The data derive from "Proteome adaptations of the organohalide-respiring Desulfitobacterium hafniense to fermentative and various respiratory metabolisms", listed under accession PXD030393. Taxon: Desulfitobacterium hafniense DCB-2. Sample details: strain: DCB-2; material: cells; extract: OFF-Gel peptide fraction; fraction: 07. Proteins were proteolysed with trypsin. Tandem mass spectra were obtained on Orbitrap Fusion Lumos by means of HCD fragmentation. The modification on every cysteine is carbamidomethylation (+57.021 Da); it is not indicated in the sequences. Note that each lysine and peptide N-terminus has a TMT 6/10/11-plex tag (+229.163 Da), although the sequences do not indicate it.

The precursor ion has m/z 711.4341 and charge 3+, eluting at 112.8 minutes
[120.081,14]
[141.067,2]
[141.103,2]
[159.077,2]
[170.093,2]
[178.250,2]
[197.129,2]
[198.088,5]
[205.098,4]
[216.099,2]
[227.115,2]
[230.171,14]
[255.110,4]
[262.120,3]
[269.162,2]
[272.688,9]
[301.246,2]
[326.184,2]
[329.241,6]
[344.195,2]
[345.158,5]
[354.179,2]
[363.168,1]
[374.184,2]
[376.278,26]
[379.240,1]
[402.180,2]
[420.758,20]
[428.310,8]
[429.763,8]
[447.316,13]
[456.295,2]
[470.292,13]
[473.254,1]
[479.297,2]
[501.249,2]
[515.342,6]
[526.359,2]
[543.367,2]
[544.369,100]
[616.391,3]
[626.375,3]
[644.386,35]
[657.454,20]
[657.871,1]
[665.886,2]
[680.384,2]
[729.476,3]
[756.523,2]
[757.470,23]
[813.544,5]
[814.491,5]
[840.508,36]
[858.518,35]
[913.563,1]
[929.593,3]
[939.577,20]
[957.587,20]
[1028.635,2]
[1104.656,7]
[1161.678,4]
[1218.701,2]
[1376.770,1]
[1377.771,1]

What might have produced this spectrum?
#1 VVSEITVFGGTGVIPAK (confidence 0.99)

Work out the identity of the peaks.
imm. F at 120.081, int. GT-H2O at 141.067, int. GT at 159.077, int. GGT-H2O at 198.088, int. FG at 205.098, int. GGT at 216.099, tag ion at 230.171, int. FGG at 262.120, y3^2+ at 272.688, a1 at 301.246, b1 at 329.241, int. FGGT at 363.168, y1 at 376.278, b2 at 428.310, y2 at 447.316, b3 at 515.342, y3-H2O at 526.359, y3 at 544.369, a4 at 616.391, b4-H2O at 626.375, b4 at 644.386, y4 at 657.454, a5 at 729.476, y5 at 756.523, b5 at 757.470, y6 at 813.544, b6-H2O at 840.508, b6 at 858.518, a7 at 929.593, b7-H2O at 939.577, b7 at 957.587, y9 at 1028.635, b8 at 1104.656, b9 at 1161.678, b10 at 1218.701, b12 at 1376.770, b12 M+1 at 1377.771

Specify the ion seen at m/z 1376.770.
The identity of the m/z 1376.770 peak is b12: the first 12 residues (VVSEITVFGGTG), charge 1+.